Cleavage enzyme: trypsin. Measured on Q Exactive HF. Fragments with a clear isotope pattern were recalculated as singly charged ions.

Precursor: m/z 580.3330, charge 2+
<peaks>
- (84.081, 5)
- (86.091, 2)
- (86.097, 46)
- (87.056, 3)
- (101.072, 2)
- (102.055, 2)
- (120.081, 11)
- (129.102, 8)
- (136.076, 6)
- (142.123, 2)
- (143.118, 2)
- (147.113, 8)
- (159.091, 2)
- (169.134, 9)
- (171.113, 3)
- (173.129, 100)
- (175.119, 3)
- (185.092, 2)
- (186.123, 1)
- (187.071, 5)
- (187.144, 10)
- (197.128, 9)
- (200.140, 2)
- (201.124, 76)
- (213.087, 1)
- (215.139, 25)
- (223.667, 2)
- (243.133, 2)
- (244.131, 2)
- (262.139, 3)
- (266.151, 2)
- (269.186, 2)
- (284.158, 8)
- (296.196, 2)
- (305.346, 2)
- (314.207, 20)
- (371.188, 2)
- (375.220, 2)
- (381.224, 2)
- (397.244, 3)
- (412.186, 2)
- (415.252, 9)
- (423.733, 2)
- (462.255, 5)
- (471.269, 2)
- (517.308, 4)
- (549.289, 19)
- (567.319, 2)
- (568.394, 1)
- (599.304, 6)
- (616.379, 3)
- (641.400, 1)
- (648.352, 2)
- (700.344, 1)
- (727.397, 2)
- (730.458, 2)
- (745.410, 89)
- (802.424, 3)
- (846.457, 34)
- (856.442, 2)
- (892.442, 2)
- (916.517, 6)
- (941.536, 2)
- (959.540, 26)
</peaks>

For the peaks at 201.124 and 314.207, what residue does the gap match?
A gap of 113.083 fits leucine or isoleucine (L/I), residue mass 113.084.

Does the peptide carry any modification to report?
No, nothing to report.

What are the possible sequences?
{"SLLTPVSSLDK": 0.99}

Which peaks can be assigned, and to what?
a2 = 173.13 | y7 = 745.41 | b2 = 201.12 | imm L/I = 86.10 | y8 = 846.46 | y9 = 959.54 | LT internal = 215.14 | b3 = 314.21 | y5 = 549.29 | LT-CO internal = 187.14 | PV-CO internal = 169.13 | b4 = 415.25 | PV internal = 197.13 | PVS internal = 284.16 | y1-H2O = 129.10 | y1 = 147.11 | PVSSLD internal = 599.30 | y4 = 462.26 | imm K-NH3 = 84.08 | b4-H2O = 397.24 | y2 = 262.14 | y3 = 375.22 | y9-H2O 2+ = 471.27 | y6 = 648.35 | y7-H2O = 727.40 | b3-H2O = 296.20 | y8 2+ = 423.73 | PVS-H2O internal = 266.15 | y2-H2O = 244.13 | y9-H2O = 941.54

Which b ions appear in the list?
b2, b3 and b4.